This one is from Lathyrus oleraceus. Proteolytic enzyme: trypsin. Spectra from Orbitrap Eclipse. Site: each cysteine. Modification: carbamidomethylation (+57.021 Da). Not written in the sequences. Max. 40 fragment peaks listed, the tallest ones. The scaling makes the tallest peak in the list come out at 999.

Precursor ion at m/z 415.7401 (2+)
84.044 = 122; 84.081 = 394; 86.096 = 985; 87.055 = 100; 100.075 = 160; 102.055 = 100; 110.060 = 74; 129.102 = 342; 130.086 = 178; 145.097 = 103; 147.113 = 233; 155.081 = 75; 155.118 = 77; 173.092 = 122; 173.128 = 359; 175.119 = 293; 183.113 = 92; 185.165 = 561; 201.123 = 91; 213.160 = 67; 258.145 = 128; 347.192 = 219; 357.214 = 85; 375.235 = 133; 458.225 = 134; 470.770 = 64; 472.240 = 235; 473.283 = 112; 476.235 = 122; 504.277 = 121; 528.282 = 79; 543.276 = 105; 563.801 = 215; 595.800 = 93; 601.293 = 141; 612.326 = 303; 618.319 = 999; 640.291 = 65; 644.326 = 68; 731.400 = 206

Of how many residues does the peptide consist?
Residues: 7.

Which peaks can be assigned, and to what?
[(175.12, "y1+"), (375.24, "y3+"), (504.28, "y4+"), (618.32, "y5+"), (731.40, "y6+"), (213.16, "b2+"), (543.28, "b5+"), (601.29, "y5-NH3+"), (185.17, "a2+"), (173.13, "int(SL-CO)"), (183.11, "int(SL-H2O)"), (201.12, "int(SL)"), (84.04, "imm(E-H2O)"), (86.10, "imm(L/I)"), (87.06, "imm(N)"), (102.06, "imm(E)")]

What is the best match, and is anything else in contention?
VINESLR - almost certain, 99%
Another precursor seems to contribute: KLDDANLEAEK/3 at m/z 415.88, with y1+ 147.11, y3+ 347.19, b3+ 357.21, b4+ 472.24, y4+ 476.24